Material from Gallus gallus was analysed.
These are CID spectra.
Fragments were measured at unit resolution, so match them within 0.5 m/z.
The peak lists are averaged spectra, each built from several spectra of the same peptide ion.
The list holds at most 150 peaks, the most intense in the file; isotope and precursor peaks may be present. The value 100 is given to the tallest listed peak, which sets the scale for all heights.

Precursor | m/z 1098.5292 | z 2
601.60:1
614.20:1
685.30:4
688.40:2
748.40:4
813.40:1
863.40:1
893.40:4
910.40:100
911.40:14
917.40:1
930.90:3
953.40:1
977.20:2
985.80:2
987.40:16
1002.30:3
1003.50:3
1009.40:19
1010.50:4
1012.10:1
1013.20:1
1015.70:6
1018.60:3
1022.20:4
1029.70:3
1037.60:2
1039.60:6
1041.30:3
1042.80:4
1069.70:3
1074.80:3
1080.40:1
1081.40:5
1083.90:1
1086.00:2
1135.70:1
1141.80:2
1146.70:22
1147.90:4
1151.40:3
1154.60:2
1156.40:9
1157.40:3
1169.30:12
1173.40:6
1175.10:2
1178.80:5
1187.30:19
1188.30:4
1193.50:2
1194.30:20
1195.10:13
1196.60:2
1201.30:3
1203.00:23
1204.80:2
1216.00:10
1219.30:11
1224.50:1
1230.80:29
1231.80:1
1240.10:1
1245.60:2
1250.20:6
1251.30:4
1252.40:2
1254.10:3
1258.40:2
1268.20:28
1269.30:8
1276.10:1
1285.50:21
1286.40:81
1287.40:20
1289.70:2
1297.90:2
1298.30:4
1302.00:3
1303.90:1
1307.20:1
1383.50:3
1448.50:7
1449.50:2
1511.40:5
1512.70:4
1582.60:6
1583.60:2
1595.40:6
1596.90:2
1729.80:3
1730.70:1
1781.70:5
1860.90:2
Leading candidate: SVVEWFYEFVPGAAFMLGF [99%]
Molecular formula: C110H146N20O26S
Calculated mass: 2195.0438 Da
Share of listed intensity explained: 48%
Protein's organism: Gallus gallus
Residues whose order the peaks leave open: S1-E4, W5-F6, G12-A13, M16-F19
Fragment assignments: y9 = 910.40, b10 = 1286.40, y12 = 1285.50, b10 isotope = 1287.40, b9 = 1187.30, y10 = 1009.40, b9-H2O = 1169.30, y11 = 1156.40, y13 = 1448.50, b14 = 1582.60, y15 = 1781.70, y6 = 685.30, b9 isotope = 1188.30, y10 isotope = 1010.50, b7-H2O = 893.40, y11 isotope = 1157.40, b11 = 1383.50, b15 = 1729.80, y13 isotope = 1449.50, b14 isotope = 1583.60, b15 isotope = 1730.70